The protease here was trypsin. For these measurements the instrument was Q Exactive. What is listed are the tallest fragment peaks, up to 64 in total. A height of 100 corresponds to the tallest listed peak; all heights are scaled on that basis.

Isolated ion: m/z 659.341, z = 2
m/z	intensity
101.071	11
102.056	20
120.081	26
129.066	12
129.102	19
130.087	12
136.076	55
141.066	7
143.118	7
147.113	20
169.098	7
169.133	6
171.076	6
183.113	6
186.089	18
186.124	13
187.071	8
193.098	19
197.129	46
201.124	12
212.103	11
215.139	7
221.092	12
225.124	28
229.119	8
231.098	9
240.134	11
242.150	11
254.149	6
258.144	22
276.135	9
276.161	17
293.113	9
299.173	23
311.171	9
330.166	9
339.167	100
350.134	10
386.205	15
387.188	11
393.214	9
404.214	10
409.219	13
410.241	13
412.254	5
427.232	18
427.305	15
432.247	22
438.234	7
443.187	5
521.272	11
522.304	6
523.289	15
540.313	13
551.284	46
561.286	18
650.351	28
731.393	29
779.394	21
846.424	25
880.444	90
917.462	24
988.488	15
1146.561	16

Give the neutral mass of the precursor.
First m/z − 1.00728, then × 2: 1316.667 Da.

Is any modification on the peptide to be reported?
The answer is yes: cyclisation to pyroglutamate on the N-terminus.

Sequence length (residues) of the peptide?
Residues: 11.

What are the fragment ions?
y1 147.113, y3 404.214, y4 551.284, y5 650.351, y6 779.394, y7 880.444, b2 225.124, b3 339.167, b4 438.234, y1-H2O 129.102, y1-NH3 130.087, y2-H2O 258.144, y3-H2O 386.205, y3-NH3 387.188, b5-H2O 521.272, a2 197.129, a3 311.171, a4 410.241, int. VT-H2O 183.113, int. VT 201.124, int. EV 229.119, int. TE 231.098, int. FQ 276.135, int. VTE 330.166, imm(Q) 101.071, imm(E) 102.056, imm(F) 120.081

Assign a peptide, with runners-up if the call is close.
{"[Gln->pyro-Glu]-QLNVTEVFQEK": "99%"}
Probably co-isolated: QIGQILTSEGYEVAGTAADGLEGVEK [z=4] - b2 242.150, b3 299.173, b4 427.232, y4 432.247, b5 540.313, y5 561.286, y7 731.393, y8 846.424, y9 917.462, y12 1146.561